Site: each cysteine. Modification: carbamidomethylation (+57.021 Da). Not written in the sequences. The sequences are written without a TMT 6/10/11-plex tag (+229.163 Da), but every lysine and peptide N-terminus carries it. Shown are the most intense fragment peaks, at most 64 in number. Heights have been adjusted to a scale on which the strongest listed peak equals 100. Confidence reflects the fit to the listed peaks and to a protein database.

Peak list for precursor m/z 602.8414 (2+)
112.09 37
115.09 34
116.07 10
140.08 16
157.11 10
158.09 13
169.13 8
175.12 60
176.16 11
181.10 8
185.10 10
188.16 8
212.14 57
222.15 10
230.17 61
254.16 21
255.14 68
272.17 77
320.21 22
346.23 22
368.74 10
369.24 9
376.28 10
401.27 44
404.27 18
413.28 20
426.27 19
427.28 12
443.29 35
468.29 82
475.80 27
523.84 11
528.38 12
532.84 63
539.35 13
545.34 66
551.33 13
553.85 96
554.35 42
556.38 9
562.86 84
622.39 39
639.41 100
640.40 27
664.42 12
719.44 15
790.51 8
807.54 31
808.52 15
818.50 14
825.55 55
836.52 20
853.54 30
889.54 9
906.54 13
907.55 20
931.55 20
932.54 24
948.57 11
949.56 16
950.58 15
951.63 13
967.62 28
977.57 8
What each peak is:
| m/z | ion |
|---|---|
| 112.09 | immonium R-NH3 |
| 157.11 | y1-H2O |
| 158.09 | y1-NH3 |
| 175.12 | y1 |
| 230.17 | whole tag |
| 254.16 | y2-H2O |
| 255.14 | y2-NH3 |
| 272.17 | y2 |
| 320.21 | b4-H3PO4++ |
| 368.74 | b5-H3PO4++ |
| 426.27 | b2-NH3 |
| 443.29 | b2 |
| 468.29 | y4 |
| 528.38 | a3 |
| 539.35 | b3-NH3 |
| 551.33 | y5-H3PO4 |
| 553.85 | parent-H3PO4++ |
| 556.38 | b3 |
| 639.41 | b4-H3PO4 |
| 664.42 | y6-H3PO4 |
Putative peptide: GRIT[Phospho]PVPR [confident, 99%]
Mods: phosphorylation on T4 | Monoisotopic mass: 1203.6692 Da | Error: -0.8 ppm | Matched intensity: 43% | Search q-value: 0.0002 | Protein: KAT8 regulatory NSL complex subunit 2 (KANSL2, Q9H9L4) | Protein positions: 14-21 | Neutral mass: 1203.668 Da | Order not shown by the fragments: G1-R2, P5-V6

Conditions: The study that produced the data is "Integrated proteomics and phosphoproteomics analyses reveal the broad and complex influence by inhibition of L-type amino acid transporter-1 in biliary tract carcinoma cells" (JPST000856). This sample is of Homo sapiens origin. Conditions of this sample: strain: KKU-100; material: biliary tract cancer cells; extract: IMAC phosphopeptide enrichment. Digestion: trypsin. Measured on Q Exactive.